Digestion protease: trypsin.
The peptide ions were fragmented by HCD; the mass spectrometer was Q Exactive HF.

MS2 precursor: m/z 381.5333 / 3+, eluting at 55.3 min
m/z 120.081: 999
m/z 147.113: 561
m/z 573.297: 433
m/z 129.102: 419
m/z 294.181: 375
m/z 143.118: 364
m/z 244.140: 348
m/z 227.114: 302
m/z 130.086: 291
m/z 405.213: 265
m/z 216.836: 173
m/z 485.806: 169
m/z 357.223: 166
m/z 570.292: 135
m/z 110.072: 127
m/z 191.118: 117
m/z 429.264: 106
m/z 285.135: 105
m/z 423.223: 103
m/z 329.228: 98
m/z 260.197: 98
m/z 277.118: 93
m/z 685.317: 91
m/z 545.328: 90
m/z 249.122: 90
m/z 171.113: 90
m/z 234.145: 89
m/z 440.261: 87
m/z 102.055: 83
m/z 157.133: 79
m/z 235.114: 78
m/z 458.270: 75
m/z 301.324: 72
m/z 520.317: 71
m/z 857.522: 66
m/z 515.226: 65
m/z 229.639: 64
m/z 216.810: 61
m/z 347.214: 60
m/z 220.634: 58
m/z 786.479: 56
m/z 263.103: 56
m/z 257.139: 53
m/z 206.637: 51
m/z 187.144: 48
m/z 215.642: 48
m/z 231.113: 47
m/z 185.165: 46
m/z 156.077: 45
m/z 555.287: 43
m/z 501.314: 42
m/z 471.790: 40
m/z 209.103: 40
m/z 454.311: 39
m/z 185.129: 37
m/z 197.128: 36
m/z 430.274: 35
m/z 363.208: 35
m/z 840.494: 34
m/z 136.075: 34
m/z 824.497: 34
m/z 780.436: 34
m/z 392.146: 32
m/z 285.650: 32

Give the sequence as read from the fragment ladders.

The precursor at m/z 381.5333, charge 3+, has a neutral mass of 1141.578 Da.

y ladder as read from the C-terminus, with water plus a proton (19.018) as the base:
y1 147.113: +128.095 = K
y2 294.181: +147.068 = F
y3 423.223: +129.042 = E
y4 570.292: +147.069 = F
y5 685.317: +115.025 = D
Taking the last y ion from MH+ leaves 457.27 = an unread stretch

Here is the b series, read from the N-terminus and starting from a proton (1.007):
b2 244.140: +243.133 = a gap that may be D + K, or R + S (this step gives no order)
b3 357.223: +113.083 = L/I
b4 458.270: +101.047 = T
b5 573.297: +115.027 = D

What the steps support is <243.133>LTDFEFK; they leave the rest open. L is written for L/I.

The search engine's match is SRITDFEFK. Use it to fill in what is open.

SR weighs 243.133, for the gap of 243.133.
Calculated mass 1141.577 Da; observed 1141.578 Da.

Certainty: high
Peak assignments: 102.055 Imm-E | 120.081 Imm-F | 129.102 y1-H2O | 130.086 y1-NH3 | 147.113 y1 | 220.634 b4-H2O^2 | 227.114 b2-NH3 | 229.639 b4^2 | 244.140 b2 | 249.122 int. FE-CO | 263.103 int. DF | 277.118 int. FE | 285.650 y4^2 | 294.181 y2 | 329.228 a3 | 357.223 b3 | 392.146 int. DFE | 405.213 y3-H2O | 423.223 y3 | 430.274 a4 | 440.261 b4-H2O | 458.270 b4 | 555.287 b5-H2O | 570.292 y4 | 573.297 b5 | 685.317 y5